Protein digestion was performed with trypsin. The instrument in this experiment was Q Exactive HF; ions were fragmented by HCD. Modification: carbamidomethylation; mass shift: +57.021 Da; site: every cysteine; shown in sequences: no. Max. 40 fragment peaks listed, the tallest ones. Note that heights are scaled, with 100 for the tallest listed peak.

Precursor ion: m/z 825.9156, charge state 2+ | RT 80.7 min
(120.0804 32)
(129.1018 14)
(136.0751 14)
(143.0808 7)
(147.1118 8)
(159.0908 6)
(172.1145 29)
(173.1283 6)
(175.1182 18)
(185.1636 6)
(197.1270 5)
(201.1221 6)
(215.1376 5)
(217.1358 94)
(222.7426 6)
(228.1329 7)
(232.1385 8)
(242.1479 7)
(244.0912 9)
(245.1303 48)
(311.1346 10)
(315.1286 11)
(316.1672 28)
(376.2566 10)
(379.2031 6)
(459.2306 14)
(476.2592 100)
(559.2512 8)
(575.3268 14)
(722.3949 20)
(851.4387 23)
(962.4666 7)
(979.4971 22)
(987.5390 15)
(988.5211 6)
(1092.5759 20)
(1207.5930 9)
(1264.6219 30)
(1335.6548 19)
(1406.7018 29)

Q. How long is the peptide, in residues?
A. 15 amino acid residues.

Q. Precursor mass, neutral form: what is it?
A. Neutral mass: 1649.817 Da; formula: (m/z − 1.00728) × 2.

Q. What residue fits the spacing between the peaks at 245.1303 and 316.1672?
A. Gap of 71.0369 observed, consistent with residue mass 71.0371 for alanine (A).

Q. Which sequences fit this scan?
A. MIAAGDLQEFVPFGR - very strong, 99%

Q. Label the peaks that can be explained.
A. {"y1": 175.12, "y2": 232.14, "y3": 379.20, "y4": 476.26, "y5": 575.33, "y6": 722.39, "y7": 851.44, "y8": 979.50, "y9": 1092.58, "y10": 1207.59, "y11": 1264.62, "y12": 1335.65, "y13": 1406.70, "b2": 245.13, "b3": 316.17, "b6": 559.25, "y4-NH3": 459.23, "y8-NH3": 962.47, "a2": 217.14, "AA internal": 143.08, "VP internal": 197.13, "LQ internal": 242.15, "AGD internal": 244.09, "AAGD internal": 315.13, "F immonium": 120.08}

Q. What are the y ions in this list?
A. y1, y2, y3, y4, y5, y6, y7, y8, y9, y10, y11, y12 and y13.

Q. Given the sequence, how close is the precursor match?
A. The theoretical value, m/z 825.9191, yields a relative error of -4.2 ppm.